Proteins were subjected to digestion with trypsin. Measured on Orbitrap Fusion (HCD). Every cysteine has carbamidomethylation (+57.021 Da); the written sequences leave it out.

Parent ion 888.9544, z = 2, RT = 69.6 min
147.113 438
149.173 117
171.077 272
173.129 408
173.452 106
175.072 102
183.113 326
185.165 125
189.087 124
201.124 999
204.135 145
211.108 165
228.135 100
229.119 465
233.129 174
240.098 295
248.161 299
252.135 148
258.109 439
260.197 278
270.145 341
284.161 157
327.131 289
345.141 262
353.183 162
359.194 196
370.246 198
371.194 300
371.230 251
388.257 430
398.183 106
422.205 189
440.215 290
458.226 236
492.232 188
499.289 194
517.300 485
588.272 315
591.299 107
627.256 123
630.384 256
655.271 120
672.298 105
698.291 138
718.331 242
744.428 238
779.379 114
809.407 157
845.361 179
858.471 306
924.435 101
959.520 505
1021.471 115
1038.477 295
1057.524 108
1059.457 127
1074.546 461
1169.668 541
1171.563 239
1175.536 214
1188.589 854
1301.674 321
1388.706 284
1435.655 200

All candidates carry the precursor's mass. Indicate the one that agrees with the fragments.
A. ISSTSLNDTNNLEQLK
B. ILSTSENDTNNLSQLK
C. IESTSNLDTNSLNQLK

The answer is A.

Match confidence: very high, 99%
Identified fragments:
147.113: y1
260.197: y2
388.257: y3
517.300: y4
630.384: y5
744.428: y6
858.471: y7
959.520: y8
1074.546: y9
1188.589: y10
1301.674: y11
1388.706: y12
201.124: b2
370.246: y3-H2O
371.230: y3-NH3
499.289: y4-H2O
1057.524: y9-NH3
1171.563: y10-NH3
183.113: b2-H2O
270.145: b3-H2O
371.194: b4-H2O
458.226: b5-H2O
173.129: a2
171.077: internal-ST-H2O
175.072: internal-SS
189.087: internal-ST
228.135: internal-LN
240.098: internal-EQ-H2O
258.109: internal-EQ